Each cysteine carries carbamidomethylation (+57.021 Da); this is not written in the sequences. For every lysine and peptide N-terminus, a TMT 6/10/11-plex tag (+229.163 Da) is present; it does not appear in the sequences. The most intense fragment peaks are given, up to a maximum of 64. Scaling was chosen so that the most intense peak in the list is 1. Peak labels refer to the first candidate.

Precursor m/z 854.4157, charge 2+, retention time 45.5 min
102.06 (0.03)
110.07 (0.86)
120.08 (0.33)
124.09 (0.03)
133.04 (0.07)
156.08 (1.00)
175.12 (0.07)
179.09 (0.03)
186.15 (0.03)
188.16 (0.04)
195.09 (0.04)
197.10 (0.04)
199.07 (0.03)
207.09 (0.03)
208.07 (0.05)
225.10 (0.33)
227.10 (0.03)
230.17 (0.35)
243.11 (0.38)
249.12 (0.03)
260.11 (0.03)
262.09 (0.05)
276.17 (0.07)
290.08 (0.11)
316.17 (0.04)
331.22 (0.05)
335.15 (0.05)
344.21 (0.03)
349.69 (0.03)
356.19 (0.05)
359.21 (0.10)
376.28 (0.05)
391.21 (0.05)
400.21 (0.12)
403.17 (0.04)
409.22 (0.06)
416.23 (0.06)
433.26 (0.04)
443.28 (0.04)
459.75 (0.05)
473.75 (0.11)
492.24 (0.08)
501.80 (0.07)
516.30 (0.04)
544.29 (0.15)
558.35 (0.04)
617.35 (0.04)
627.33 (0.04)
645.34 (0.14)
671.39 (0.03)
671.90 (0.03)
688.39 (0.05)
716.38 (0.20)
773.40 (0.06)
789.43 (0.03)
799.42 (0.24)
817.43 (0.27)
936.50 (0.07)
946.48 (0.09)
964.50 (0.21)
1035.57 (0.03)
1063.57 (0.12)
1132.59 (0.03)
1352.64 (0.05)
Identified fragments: 156.08 is y1 +H, 243.11 is y2 +S, 356.19 is y3 +L, 359.21 is b1 +E, 416.23 is b2 +G, 544.29 is b3 +Q, 645.34 is b4 +T, 716.38 is b5 +A, 817.43 is b6 +T, 964.50 is b7 +F, 1063.57 is b8 +V, 1352.64 is b10 +CE, 225.10 is y2-H2O, 627.33 is b4-H2O, 799.42 is b6-H2O, 946.48 is b7-H2O, 331.22 is a1, 516.30 is a3, 617.35 is a4, 688.39 is a5, 789.43 is a6, 936.50 is a7, 1035.57 is a8, 249.12 is int(TF), 260.11 is int(VC), 262.09 is int(CE-CO), 290.08 is int(CE), 403.17 is int(CEL), 102.06 is imm(E), 110.07 is imm(H), 120.08 is imm(F), 133.04 is imm(C(cam)), 230.17 is tag ion
Rank 1: EGQTATFVCELSH
Match probability: 99%
PTMs: only the fixed ones | Formula: C70[13C]4H115N18[15N]O25S | Intensity explained: 79% | Bonds covered: 11 of 12 | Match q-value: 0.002 | Source protein: Titin (Ttn, A2ASS6) | Protein's organism: Mus musculus | Precursor neutral mass: 1706.817 Da | Order taken from the database: C9-E10

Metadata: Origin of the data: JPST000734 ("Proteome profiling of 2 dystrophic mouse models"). Sample from Mus musculus. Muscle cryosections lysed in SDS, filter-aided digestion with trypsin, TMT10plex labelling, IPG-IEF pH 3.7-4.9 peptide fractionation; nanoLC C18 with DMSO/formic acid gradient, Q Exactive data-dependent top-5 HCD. Sample details: strain: C57BL/6 background; material: tibialis anterior muscle; health: mixed: healthy and Duchenne muscular dystrophy models; time: 16 weeks of age; multiplexed genotypes: wild type, mdx, mdx52 (3 mice each); fraction: IEF fraction 41. The digest was prepared with trypsin. Acquisition: HCD on Q Exactive.